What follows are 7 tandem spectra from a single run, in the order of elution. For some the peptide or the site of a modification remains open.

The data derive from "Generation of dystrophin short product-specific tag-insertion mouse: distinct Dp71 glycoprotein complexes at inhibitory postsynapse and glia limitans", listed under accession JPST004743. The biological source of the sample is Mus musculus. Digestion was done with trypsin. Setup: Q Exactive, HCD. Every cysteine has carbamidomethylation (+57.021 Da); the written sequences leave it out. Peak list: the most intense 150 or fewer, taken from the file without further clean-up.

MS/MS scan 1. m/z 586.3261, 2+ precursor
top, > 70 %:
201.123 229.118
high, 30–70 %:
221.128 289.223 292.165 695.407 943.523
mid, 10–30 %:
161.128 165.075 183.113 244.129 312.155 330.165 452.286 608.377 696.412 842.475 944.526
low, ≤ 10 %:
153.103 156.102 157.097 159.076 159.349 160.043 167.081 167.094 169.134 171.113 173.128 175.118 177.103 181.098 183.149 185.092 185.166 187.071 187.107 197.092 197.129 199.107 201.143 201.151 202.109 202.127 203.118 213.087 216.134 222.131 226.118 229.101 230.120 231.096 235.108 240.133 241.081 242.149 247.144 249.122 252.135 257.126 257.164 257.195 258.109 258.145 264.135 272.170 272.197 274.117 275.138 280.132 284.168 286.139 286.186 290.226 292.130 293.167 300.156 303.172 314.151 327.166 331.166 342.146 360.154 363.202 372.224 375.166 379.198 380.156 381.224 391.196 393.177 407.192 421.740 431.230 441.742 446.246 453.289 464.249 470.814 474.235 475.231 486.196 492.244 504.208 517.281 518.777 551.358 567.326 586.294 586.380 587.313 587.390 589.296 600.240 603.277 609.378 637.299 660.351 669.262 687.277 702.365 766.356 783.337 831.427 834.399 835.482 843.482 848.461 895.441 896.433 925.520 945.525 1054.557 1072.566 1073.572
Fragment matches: 161.128 -> y1 +K[Methyl]; 289.223 -> y2 +K; 452.286 -> y3 +Y; 551.358 -> y4 +V; 608.377 -> y5 +G; 695.407 -> y6 +S; 842.475 -> y7 +F; 421.740 -> y7(2+); 943.523 -> y8 +T; 1072.566 -> y9 +E; 229.118 -> b2 +VE; 330.165 -> b3 +T; 272.197 -> y2-NH3; 925.520 -> y8-H2O; 1054.557 -> y9-H2O; 312.155 -> b3-H2O; 603.277 -> b6-H2O; 201.123 -> a2; 157.097 -> internal-GV; 213.087 -> internal-ET-H2O; 221.128 -> internal-TF-CO; 226.118 -> internal-SGV-H2O; 231.096 -> internal-ET; 235.108 -> internal-FS; 244.129 -> internal-SGV; 249.122 -> internal-TF; 274.117 -> internal-FSG-H2O; 292.130 -> internal-FSG; 292.165 -> internal-YK; 391.196 -> internal-FSGV; 393.177 -> internal-TFSG; 407.192 -> internal-SGVY; 222.131 -> internal-TF-CO+i; 230.120 -> b2+i; 290.226 -> y2+i; 293.167 -> internal-YK+i; 331.166 -> b3+i; 453.289 -> y3+i; 609.378 -> y5+i; 696.412 -> y6+i; 843.482 -> y7+i; 944.526 -> y8+i; 945.525 -> y8+2i; 1073.572 -> y9+i
Call: VETFSGVYKK[Methyl] [80%]; else VETFSGVYK[Methyl]K [10%]
Neutral mass: 1170.638 Da

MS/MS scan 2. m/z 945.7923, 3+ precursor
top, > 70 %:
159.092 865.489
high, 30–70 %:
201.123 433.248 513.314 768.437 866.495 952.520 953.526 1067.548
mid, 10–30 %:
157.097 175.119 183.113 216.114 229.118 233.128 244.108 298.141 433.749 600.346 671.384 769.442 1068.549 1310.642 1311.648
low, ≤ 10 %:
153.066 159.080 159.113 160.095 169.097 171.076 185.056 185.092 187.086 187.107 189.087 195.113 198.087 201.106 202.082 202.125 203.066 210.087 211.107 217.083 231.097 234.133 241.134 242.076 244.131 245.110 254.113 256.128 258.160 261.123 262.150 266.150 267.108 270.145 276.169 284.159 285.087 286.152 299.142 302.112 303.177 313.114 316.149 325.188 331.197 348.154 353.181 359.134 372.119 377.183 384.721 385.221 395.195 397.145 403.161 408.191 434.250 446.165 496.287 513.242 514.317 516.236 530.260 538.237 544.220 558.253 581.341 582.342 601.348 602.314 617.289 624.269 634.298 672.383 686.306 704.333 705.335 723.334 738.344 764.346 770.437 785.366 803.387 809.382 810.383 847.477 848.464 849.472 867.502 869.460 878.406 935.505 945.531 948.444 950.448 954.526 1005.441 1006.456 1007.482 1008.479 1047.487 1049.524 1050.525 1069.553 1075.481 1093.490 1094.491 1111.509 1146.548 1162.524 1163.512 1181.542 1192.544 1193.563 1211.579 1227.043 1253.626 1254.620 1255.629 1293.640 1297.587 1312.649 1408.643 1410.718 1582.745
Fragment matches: 175.119 -> y1 +R; 303.177 -> y2 +Q; 513.314 -> y4 +PL; 600.346 -> y5 +S; 671.384 -> y6 +A; 768.437 -> y7 +P; 384.721 -> y7(2+); 865.489 -> y8 +P; 433.248 -> y8(2+); 952.520 -> y9 +S; 1067.548 -> y10 +D; 1253.626 -> y11 +W; 1310.642 -> y12 +G; 229.118 -> b2 +EV; 316.149 -> b3 +S; 723.334 -> b6 +PYF; 1181.542 -> b11; 1582.745 -> b16; 286.152 -> y2-NH3; 496.287 -> y4-NH3; 847.477 -> y8-H2O; 848.464 -> y8-NH3; 211.107 -> b2-H2O; 298.141 -> b3-H2O; 395.195 -> b4-H2O; 558.253 -> b5-H2O; 948.444 -> b8-H2O; 1408.643 -> b14-H2O; 201.123 -> a2; 157.097 -> internal-VG; 159.113 -> internal-VS-CO; 169.097 -> internal-PA; 171.076 -> internal-TS-H2O; 185.056 -> internal-N[Deamidated]S-H2O; 185.092 -> internal-SP; 187.107 -> internal-VS; 189.087 -> internal-TS; 195.113 -> internal-PP; 203.066 -> internal-N[Deamidated]S; 216.114 -> internal-GW-CO; 233.128 -> internal-PY-CO; 244.108 -> internal-GW; 244.131 -> internal-KN[Deamidated]; 256.128 -> internal-PAS; 261.123 -> internal-PY; 266.150 -> internal-PPA; 276.169 -> internal-FK; 284.159 -> internal-VSP; 302.112 -> internal-WD; 348.154 -> internal-SPY; 353.181 -> internal-SPPA; 359.134 -> internal-GWD; 408.191 -> internal-PYF; 446.165 -> internal-GWDS; 738.344 -> internal-PYFKN[Deamidated]S; 159.092 -> imm. W; 160.095 -> imm. W+i; 202.125 -> a2+i; 234.133 -> internal-PY-CO+i; 245.110 -> internal-GW+i; 299.142 -> b3-H2O+i; 385.221 -> y7(2+)+i; 433.749 -> y8(2+)+i; 434.250 -> y8(2+)+2i; 514.317 -> y4+i; 601.348 -> y5+i; 672.383 -> y6+i; 769.442 -> y7+i; 849.472 -> y8-NH3+i; 866.495 -> y8+i; 867.502 -> y8+2i; 953.526 -> y9+i; 954.526 -> y9+2i; 1068.549 -> y10+i; 1069.553 -> y10+2i; 1254.620 -> y11+i; 1255.629 -> y11+2i; 1311.648 -> y12+i; 1312.649 -> y12+2i
Call: EVSPYFKN[Deamidated]SAGGTSVGWDSPPASPLQR [90%]
Neutral mass: 2834.355 Da

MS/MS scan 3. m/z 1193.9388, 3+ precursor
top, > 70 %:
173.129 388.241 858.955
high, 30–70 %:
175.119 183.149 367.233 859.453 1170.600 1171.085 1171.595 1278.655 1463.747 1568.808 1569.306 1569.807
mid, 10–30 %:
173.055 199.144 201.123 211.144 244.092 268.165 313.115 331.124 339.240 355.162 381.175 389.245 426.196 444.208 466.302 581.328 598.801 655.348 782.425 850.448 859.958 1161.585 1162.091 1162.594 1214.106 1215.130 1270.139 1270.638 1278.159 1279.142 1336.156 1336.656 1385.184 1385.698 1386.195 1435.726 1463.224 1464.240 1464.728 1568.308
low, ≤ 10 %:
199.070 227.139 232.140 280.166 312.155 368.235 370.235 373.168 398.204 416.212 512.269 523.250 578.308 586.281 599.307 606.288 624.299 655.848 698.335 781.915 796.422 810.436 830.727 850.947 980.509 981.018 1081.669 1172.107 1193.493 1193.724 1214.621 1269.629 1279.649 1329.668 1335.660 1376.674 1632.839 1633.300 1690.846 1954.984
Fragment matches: 175.119 -> y1 +R; 388.241 -> y3 +GR; 598.801 -> y10(2+); 655.348 -> y11(2+) +I; 781.915 -> y14(2+) +PGV; 858.955 -> y16(2+) +PG; 980.509 -> y19(2+) +GSV; 1170.600 -> y23(2+); 1214.106 -> y24(2+) +S; 1278.159 -> y25(2+) +Q; 1335.660 -> y26(2+) +D; 1385.184 -> y27(2+) +V; 1463.224 -> y29(2+) +GV; 1568.308 -> y31(2+) +PI; 201.123 -> b2 +SL; 373.168 -> b4 +DG; 444.208 -> b5 +A; 810.436 -> b9; 850.448 -> y16-NH3(2+); 1161.585 -> y23-H2O(2+); 1269.629 -> y25-NH3(2+); 1376.674 -> y27-NH3(2+); 355.162 -> b4-H2O; 426.196 -> b5-H2O; 523.250 -> b6-H2O; 173.129 -> a2; 416.212 -> a5; 173.055 -> internal-DG; 183.149 -> internal-PI-CO; 199.144 -> internal-VV; 211.144 -> internal-PI; 244.092 -> internal-DQ; 268.165 -> internal-PIG; 313.115 -> internal-DQS-H2O; 331.124 -> internal-DQS; 367.233 -> internal-PIGV; 381.175 -> internal-PPGE; 466.302 -> internal-PIGVV; 581.328 -> internal-PIGVVD; 368.235 -> internal-PIGV+i; 389.245 -> y3+i; 599.307 -> y10(2+)+i; 655.848 -> y11(2+)+i; 850.947 -> y16-NH3(2+)+i; 859.453 -> y16(2+)+i; 859.958 -> y16(2+)+2i; 981.018 -> y19(2+)+i; 1162.091 -> y23-H2O(2+)+i; 1162.594 -> y23-H2O(2+)+2i; 1270.139 -> y25-NH3(2+)+i; 1270.638 -> y25-NH3(2+)+2i; 1278.655 -> y25(2+)+i; 1336.156 -> y26(2+)+i; 1336.656 -> y26(2+)+2i; 1385.698 -> y27(2+)+i; 1386.195 -> y27(2+)+2i; 1568.808 -> y31(2+)+i; 1569.306 -> y31(2+)+2i; 1569.807 -> y31(2+)+3i
Call: SLDGAPIGVVDQSPPGEGSVPGPGVISYTTIQDGRR at M+1 [85%]
Neutral mass: 3578.795 Da (M+1 peak)

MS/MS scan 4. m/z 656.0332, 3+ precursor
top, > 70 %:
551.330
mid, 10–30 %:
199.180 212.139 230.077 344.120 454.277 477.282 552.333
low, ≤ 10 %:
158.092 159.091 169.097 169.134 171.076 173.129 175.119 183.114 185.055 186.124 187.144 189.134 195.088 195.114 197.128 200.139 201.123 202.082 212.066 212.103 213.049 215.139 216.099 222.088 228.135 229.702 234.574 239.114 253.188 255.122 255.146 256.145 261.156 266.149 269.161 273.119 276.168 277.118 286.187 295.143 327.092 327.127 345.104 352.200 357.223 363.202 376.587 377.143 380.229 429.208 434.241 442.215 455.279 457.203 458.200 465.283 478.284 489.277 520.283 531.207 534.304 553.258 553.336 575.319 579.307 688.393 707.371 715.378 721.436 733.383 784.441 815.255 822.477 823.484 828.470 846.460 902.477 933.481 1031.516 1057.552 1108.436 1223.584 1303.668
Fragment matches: no assignments
Call: no confident match
Neutral mass: 1965.078 Da

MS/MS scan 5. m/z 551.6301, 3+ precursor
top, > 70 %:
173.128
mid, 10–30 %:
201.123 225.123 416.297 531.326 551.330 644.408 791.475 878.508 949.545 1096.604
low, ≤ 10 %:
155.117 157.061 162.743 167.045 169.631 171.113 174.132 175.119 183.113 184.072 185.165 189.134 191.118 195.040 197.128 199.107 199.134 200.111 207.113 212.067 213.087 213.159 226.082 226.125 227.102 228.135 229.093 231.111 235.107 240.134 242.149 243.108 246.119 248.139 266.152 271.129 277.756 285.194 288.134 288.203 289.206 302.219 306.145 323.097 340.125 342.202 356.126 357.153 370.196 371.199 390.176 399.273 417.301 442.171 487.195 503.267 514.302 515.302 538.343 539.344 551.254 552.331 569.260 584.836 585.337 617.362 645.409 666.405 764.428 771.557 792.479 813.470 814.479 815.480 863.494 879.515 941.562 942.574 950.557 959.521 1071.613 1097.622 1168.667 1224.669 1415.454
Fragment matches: 189.134 -> y1 +R[Methyl]; 288.203 -> y2 +V; 416.297 -> y3 +K; 531.326 -> y4 +D; 644.408 -> y5 +I; 791.475 -> y6 +F; 878.508 -> y7 +S; 949.545 -> y8 +A; 1096.604 -> y9 +F; 1224.669 -> y10 +Q; 201.123 -> b2 +SL; 399.273 -> y3-NH3; 514.302 -> y4-NH3; 183.113 -> b2-H2O; 173.128 -> a2; 207.113 -> internal-SF-CO; 228.135 -> internal-LN; 229.093 -> internal-NN; 235.107 -> internal-SF; 243.108 -> internal-NQ; 288.134 -> internal-FAS-H2O; 306.145 -> internal-FAS; 357.153 -> internal-NNQ; 390.176 -> internal-NQF; 174.132 -> a2+i; 289.206 -> y2+i; 417.301 -> y3+i; 645.409 -> y5+i; 792.479 -> y6+i; 879.515 -> y7+i; 950.557 -> y8+i
Call: SLNNQFASFIDKVR[Methyl] [75%]; else SLNNQFASFIDK[Methyl]VR [10%]
Neutral mass: 1651.868 Da

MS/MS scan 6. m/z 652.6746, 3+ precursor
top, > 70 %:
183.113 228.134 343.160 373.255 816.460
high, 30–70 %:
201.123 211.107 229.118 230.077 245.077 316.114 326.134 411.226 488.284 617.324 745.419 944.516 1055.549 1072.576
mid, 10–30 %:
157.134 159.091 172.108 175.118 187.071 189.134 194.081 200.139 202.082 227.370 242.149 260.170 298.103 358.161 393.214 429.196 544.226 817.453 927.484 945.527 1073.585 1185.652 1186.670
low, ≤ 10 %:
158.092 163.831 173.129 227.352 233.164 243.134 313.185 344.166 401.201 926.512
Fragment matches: 189.134 -> y1 +R[Methyl]; 260.170 -> y2 +A; 373.255 -> y3 +L; 488.284 -> y4 +D; 617.324 -> y5 +E; 745.419 -> y6 +K; 816.460 -> y7 +A; 944.516 -> y8 +Q; 1072.576 -> y9 +Q; 1185.652 -> y10 +L; 228.134 -> b2 +LN; 343.160 -> b3 +D; 172.108 -> y1-NH3; 926.512 -> y8-H2O; 927.484 -> y8-NH3; 1055.549 -> y9-NH3; 211.107 -> b2-NH3; 326.134 -> b3-NH3; 200.139 -> a2; 187.071 -> internal-DA; 201.123 -> internal-DL-CO; 202.082 -> internal-ND-CO; 229.118 -> internal-DL; 230.077 -> internal-ND; 242.149 -> internal-LQ; 243.134 -> internal-LE; 245.077 -> internal-ED; 298.103 -> internal-EDA-H2O; 313.185 -> internal-ALQ; 316.114 -> internal-EDA; 358.161 -> internal-DLE; 429.196 -> internal-LEDA; 344.166 -> b3+i; 945.527 -> y8+i; 1073.585 -> y9+i
Call: LNDLEDALQQAKEDLAR[Methyl] [85%]
Neutral mass: 1955.002 Da

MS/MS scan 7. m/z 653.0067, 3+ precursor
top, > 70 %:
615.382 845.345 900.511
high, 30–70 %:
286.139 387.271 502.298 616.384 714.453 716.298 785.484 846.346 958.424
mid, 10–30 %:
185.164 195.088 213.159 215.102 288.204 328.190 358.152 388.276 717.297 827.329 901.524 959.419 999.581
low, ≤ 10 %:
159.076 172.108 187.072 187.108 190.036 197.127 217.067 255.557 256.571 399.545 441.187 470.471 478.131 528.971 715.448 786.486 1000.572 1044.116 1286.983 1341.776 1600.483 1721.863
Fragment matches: 288.204 -> y2 +VR[Methyl]; 387.271 -> y3 +V; 502.298 -> y4 +D; 615.382 -> y5 +L; 714.453 -> y6 +V; 785.484 -> y7 +A; 900.511 -> y8 +D; 999.581 -> y9 +V; 195.088 -> b2 +GH; 358.152 -> b3 +Y; 716.298 -> b7; 845.345 -> b8 +E; 958.424 -> b9 +L; 172.108 -> y1-NH3; 441.187 -> b4-H2O; 827.329 -> b8-H2O; 159.076 -> internal-EG-CO; 185.164 -> internal-LV-CO; 187.072 -> internal-EG; 187.108 -> internal-VD-CO; 213.159 -> internal-LV; 215.102 -> internal-VD; 286.139 -> internal-VDA; 388.276 -> y3+i; 616.384 -> y5+i; 717.297 -> b7+i; 786.486 -> y7+i; 846.346 -> b8+i; 959.419 -> b9+i
Call: GHYTEGAELVDAVLDVVR[Methyl] [90%]
Neutral mass: 1955.998 Da